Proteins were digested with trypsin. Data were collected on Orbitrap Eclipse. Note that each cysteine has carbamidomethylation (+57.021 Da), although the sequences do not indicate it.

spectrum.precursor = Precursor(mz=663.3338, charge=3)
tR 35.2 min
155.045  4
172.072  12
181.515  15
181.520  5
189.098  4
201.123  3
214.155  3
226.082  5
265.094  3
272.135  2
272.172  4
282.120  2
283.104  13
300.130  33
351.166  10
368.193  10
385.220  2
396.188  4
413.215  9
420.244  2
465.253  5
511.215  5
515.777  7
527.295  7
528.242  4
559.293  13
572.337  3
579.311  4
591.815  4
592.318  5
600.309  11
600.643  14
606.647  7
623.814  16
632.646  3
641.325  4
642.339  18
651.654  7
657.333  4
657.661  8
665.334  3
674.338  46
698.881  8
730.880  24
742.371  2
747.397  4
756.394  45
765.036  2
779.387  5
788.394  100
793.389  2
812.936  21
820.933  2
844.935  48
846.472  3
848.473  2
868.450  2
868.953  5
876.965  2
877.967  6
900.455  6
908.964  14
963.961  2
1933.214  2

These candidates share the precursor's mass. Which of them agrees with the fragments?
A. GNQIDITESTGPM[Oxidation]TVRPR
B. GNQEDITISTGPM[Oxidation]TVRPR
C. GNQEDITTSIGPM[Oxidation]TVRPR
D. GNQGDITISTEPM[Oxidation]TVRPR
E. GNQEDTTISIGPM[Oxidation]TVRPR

The answer is A.

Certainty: 99%
Labelled peaks:
* 788.394 = y14^2+
* 844.935 = y15^2+
* 674.338 = y12^2+
* 756.394 = y14-64^2+
* 300.130 = b3
* 730.880 = y13^2+
* 812.936 = y15-64^2+
* 642.339 = y12-64^2+
* 623.814 = y11^2+
* 908.964 = y16^2+
* 559.293 = y10^2+
* 283.104 = b3-17
* 172.072 = b2
* 413.215 = b4
* 698.881 = y13-64^2+
* 657.661 = prec-17^3+
* 515.777 = y9^2+
* 527.295 = y10-64^2+
* 900.455 = y16-17^2+
* 511.215 = b5-17
* 592.318 = y11-64^2+ 13C
* 779.387 = y14-18^2+
* 465.253 = y8^2+
* 591.815 = y11-64^2+
* 657.333 = prec-18^3+
* 396.188 = b4-17
* 528.242 = b5
* 155.045 = b2-17
* 641.325 = b6
* 272.172 = y2
* 665.334 = y12-18^2+
* 201.123 = internal TV
* 876.965 = y16-64^2+
* 385.220 = a4
* 282.120 = b3-18
* 742.371 = b7
* 272.135 = a3